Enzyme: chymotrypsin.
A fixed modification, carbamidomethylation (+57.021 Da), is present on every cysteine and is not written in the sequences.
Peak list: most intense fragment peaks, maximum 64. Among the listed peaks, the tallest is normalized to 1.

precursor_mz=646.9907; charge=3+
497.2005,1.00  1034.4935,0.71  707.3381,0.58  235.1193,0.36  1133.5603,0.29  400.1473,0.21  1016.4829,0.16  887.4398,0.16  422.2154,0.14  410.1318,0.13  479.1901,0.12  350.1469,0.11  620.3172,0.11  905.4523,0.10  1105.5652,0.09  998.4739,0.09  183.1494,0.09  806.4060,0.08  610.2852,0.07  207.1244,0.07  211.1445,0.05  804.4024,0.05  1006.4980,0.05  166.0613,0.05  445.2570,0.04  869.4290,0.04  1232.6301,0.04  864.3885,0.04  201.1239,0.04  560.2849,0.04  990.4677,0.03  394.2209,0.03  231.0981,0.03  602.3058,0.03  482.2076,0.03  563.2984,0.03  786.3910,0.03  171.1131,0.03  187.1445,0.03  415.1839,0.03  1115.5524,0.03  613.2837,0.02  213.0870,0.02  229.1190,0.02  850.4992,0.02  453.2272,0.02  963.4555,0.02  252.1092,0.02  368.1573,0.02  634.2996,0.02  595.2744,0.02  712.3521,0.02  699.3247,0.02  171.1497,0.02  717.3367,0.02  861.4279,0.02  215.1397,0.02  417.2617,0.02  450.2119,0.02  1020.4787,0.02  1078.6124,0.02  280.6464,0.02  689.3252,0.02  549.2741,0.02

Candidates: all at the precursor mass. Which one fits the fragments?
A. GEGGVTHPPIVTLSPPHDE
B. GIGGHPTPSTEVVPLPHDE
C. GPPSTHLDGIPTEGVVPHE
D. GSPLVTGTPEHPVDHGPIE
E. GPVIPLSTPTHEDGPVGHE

GIGGHPTPSTEVVPLPHDE, option B. Compare the matched b and y ions: 2 for A, 14 for B, 0 for C, 0 for D and 1 for E.

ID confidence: 99%
Labelled peaks:
mz,ion
497.2005,y4
1034.4935,b11
707.3381,y6
235.1193,int. HP
1133.5603,b12
400.1473,y3
1016.4829,b11-H2O
887.4398,b10-H2O
422.2154,b5
479.1901,y4-H2O
350.1469,int. PHD
620.3172,b7
905.4523,b10
1105.5652,a12
183.1494,int. PL-CO
806.4060,y7
610.2852,y5
207.1244,int. HP-CO
211.1445,int. PL
804.4024,b9
1006.4980,a11
445.2570,int. PLPH
1232.6301,b13
201.1239,int. EV-CO
560.2849,int. PLPHD
394.2209,a5
231.0981,int. TE
602.3058,b7-H2O
786.3910,b9-H2O
171.1131,b2
415.1839,int. PSTE
1115.5524,b12-H2O
613.2837,int. PTPSTE
213.0870,int. TE-H2O
229.1190,int. EV
453.2272,b10^2
252.1092,int. GGH
689.3252,y6-H2O